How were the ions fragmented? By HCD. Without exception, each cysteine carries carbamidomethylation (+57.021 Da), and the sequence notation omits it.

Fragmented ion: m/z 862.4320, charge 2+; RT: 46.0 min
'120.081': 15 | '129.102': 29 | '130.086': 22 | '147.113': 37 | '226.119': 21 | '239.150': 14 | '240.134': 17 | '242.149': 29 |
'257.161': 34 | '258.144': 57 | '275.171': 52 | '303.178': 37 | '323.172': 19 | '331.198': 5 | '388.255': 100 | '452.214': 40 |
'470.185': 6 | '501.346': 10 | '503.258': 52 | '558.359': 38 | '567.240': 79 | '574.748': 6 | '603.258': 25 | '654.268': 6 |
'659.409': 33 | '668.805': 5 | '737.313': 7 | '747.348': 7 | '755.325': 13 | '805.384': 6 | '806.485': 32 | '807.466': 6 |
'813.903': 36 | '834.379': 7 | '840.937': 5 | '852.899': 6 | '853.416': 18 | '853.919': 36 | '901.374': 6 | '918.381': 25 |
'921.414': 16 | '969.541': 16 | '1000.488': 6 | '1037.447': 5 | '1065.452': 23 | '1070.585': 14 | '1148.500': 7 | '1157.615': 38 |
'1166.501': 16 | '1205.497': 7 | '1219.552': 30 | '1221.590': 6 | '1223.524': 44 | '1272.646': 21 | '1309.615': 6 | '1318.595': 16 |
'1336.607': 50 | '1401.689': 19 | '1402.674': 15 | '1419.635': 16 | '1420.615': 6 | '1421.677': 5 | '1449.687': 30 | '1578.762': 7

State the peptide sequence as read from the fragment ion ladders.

Neutral precursor mass: 1722.849 Da, from m/z 862.4320 at charge 2+.

y series, read from the C-terminus, starting from water plus a proton (19.018):
y1 147.113: +128.095 = K
y2 275.171: +128.058 = Q
y3 388.255: +113.084 = L/I
y5 558.359: +170.104 = perhaps A + V, or G + L/I (order unknown)
y6 659.409: +101.050 = T
y7 806.485: +147.076 = F
y8 969.541: +163.056 = Y
y9 1070.585: +101.044 = T
y10 1157.615: +87.030 = S
y11 1272.646: +115.031 = D
y12 1401.689: +129.043 = E
Final y -> MH+: 322.17 = unidentified residues

Stepping through the b ions from the N-terminus, beginning from a proton (1.007):
b(n) 323.172: +322.165 = unidentified residues
b(n) 452.214: +129.042 = E
b(n) 567.240: +115.026 = D
b(n) 654.268: +87.028 = S
b(n) 755.325: +101.057 = T
b(n) 918.381: +163.056 = Y
b(n) 1065.452: +147.071 = F
b(n) 1166.501: +101.049 = T
b(n) 1223.524: +57.023 = G
b(n) 1336.607: +113.083 = L/I
b(n) 1449.687: +113.080 = L/I
Interval from the last b ion to the full peptide (MH+ less H2O): 256.16 = perhaps K + Q (order unknown)

Together the steps give [gap 322.165]EDSTYFTGLLQK, with each open stretch written as its mass. L stands for leucine or isoleucine, which have the same mass.

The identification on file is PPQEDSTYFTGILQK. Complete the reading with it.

322.165 = PPQ (calculated 322.164)
Calculated mass 1722.846 Da; observed 1722.849 Da.

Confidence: 0.99
Peak identities:
388.26	y3
567.24	b5
258.14	y2-NH3
275.17	y2
1336.61	b12
1223.52	b11
452.21	b4
558.36	y5
1157.62	y10
147.11	y1
853.92	precursor-NH3^2
813.90	y14^2
257.16	y2-H2O
659.41	y6
806.49	y7
1449.69	b13
242.15	int LQ
129.10	y1-H2O
918.38	b8
1065.45	b9
130.09	y1-NH3
1272.65	y11
226.12	int PQ
323.17	b3
1401.69	y12
1318.60	b12-H2O
969.54	y8
1166.50	b10
120.08	immonium F
1070.59	y9
755.33	b7
737.31	b7-H2O
1148.50	b10-H2O
654.27	b6
805.38	y14-NH3^2
470.19	int PQED